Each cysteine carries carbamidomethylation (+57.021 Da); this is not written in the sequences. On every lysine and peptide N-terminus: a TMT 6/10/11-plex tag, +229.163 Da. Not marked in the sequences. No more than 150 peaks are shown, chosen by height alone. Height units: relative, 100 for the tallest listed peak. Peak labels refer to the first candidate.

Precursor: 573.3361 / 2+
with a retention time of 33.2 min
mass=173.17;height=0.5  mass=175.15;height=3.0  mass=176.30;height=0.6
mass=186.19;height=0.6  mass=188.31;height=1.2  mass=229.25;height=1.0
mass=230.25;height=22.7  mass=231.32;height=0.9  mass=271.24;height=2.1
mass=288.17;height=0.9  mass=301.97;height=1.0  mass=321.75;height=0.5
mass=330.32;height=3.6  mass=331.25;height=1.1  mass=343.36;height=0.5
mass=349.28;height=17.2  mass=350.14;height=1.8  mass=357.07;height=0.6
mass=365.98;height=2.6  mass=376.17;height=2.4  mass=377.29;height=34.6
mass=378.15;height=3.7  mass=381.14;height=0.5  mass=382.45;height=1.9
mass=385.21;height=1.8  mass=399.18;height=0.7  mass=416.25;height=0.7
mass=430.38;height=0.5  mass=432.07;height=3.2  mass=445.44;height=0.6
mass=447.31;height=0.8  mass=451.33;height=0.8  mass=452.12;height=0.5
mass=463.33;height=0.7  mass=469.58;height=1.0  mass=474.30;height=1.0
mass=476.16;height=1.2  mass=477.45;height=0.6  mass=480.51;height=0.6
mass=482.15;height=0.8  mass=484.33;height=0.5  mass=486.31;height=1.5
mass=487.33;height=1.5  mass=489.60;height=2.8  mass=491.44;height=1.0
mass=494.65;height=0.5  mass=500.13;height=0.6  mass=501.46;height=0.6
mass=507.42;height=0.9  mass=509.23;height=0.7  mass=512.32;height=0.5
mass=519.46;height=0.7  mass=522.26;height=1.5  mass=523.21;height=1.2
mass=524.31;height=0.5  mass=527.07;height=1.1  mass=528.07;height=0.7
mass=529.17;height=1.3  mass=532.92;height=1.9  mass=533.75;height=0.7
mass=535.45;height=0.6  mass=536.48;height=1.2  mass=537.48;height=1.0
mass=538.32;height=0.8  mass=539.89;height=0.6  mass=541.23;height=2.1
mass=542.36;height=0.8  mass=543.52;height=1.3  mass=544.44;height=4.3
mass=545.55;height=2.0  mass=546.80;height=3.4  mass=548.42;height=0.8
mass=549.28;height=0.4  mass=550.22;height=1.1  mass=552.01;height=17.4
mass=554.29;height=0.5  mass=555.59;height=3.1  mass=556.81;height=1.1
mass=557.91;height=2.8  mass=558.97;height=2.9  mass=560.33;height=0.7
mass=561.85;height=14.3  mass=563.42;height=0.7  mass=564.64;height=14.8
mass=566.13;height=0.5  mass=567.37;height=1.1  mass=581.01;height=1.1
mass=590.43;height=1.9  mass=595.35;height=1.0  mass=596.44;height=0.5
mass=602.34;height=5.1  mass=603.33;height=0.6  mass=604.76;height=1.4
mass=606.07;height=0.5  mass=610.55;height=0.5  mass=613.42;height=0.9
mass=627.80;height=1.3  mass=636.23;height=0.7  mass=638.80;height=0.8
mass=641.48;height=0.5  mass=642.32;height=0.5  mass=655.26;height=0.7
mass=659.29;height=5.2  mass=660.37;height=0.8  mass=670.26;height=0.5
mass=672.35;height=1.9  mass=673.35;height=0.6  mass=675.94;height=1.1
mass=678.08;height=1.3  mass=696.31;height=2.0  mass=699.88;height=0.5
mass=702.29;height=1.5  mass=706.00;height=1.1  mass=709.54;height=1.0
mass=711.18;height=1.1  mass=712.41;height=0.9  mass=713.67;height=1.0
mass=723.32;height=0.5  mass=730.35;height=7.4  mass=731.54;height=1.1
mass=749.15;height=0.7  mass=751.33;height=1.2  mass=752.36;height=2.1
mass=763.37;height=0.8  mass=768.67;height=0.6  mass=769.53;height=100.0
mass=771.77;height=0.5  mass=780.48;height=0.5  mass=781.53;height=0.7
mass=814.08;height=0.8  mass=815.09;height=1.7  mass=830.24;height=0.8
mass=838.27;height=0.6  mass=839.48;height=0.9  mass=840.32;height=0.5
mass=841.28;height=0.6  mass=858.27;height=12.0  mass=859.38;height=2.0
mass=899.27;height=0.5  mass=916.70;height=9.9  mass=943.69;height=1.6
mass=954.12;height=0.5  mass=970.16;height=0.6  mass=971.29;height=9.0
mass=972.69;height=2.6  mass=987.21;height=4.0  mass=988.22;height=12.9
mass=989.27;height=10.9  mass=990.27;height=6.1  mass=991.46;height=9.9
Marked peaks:
769.53 y7
377.29 b1
349.28 a1
564.64 p-H2O++
858.27 b6
971.29 b7
730.35 b5
659.29 b4
602.34 b3
544.44 y5
378.15 b1 isotope
175.15 y1
271.24 y2-NH3
752.36 y7-NH3
545.55 y5 isotope
859.38 b6 isotope
731.54 b5 isotope
660.37 b4 isotope
603.33 b3 isotope
Match: FPQGAQLR - very strong, 99%
Molecular formula: C49[13C]4H85N14[15N]O13 | Measured neutral mass: 1144.658 Da

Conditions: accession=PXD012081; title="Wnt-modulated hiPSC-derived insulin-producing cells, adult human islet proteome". Derived from Homo sapiens. Digested with trypsin. Instrument used: Orbitrap Fusion. Fragmentation used: CID. Expect fragment mass errors of up to 0.5 m/z.